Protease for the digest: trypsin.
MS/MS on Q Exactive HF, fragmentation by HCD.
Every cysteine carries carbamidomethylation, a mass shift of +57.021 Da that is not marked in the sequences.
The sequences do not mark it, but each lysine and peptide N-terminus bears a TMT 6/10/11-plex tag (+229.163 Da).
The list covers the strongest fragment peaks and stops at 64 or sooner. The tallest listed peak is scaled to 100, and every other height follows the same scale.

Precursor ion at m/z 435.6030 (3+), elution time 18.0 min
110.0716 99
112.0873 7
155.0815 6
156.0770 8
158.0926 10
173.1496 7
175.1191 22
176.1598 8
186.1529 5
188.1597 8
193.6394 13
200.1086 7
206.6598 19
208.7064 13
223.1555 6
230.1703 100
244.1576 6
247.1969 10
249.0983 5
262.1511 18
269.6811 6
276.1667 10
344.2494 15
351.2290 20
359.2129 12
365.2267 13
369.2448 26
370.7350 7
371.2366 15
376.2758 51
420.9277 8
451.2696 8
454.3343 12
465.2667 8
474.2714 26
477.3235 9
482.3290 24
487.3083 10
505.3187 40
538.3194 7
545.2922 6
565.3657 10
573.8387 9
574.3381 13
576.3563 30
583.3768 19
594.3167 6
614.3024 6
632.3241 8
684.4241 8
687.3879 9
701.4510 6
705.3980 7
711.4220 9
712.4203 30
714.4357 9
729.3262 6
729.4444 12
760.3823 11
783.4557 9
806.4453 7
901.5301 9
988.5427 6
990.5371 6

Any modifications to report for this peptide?
The answer is no.

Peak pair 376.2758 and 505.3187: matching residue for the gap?
For a gap of 129.0429, the match is glutamate (E), with residue mass 129.0426.

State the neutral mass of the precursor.
1303.787 Da, from (m/z − 1.00728) × 3.

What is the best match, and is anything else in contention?
RITEAEK
Confidence: confident

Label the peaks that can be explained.
R-NH3 immonium 112.09; b1++ 193.64; intact tag 230.17; y2-H2O++ 244.16; b4++ 365.23; y1 376.28; b6++ 465.27; b2-NH3 482.33; y2-H2O 487.31; y2 505.32; y3 576.36; b3-NH3 583.38; y4-H2O 687.39; a4 701.45; y4 705.40; b4-NH3 712.42; b4 729.44; b5-NH3 783.46; y5 806.45